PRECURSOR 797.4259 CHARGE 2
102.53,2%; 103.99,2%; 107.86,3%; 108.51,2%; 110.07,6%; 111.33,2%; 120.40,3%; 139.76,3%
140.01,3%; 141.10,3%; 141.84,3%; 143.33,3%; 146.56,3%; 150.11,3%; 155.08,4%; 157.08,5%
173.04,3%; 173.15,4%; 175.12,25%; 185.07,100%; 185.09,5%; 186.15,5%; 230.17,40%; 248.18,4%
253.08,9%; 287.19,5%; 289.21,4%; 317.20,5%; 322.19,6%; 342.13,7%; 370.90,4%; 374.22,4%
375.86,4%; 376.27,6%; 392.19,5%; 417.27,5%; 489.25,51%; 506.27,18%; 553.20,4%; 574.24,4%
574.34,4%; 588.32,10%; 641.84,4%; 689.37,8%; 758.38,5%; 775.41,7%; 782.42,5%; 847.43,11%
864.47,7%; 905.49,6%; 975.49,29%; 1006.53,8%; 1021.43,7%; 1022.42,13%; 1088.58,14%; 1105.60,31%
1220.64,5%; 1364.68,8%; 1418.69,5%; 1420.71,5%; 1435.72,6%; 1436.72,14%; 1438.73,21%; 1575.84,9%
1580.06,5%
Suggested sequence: [TMT6plex]-GSDVTSAQLPSFR
Certainty: confident
Competing matches: none close
Modifications: a TMT 6/10/11-plex tag on the N-terminus
Chemical formula: C66[13C]4H113N18[15N]O23
Theoretical neutral mass: 1592.8361 Da
Precursor error: +0.7 ppm
Intensity explained: 45%
Backbone bonds with an ion: 10 of 12
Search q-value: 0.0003
Neutral mass: 1592.837 Da
Stretches of unproven order: S6-A7, P10-S11
Peak annotations: b3 = 489.25; whole tag = 230.17; y10 = 1105.60; b8 = 975.49; y1 = 175.12; y4 = 506.27; b9 = 1088.58; b7 = 847.43; b4 = 588.32; b5 = 689.37; y9 = 1006.53; y8 = 905.49; y2 = 322.19; b1 = 287.19; y11 = 1220.64; y3-17 = 392.19; b6-18 = 758.38; b2 = 374.22

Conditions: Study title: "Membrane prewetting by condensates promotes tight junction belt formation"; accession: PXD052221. Sample species: Canis lupus familiaris. Recorded for this sample: strain: MDCK-II. The digestion used trypsin. Note that the instrument was Orbitrap Fusion Lumos.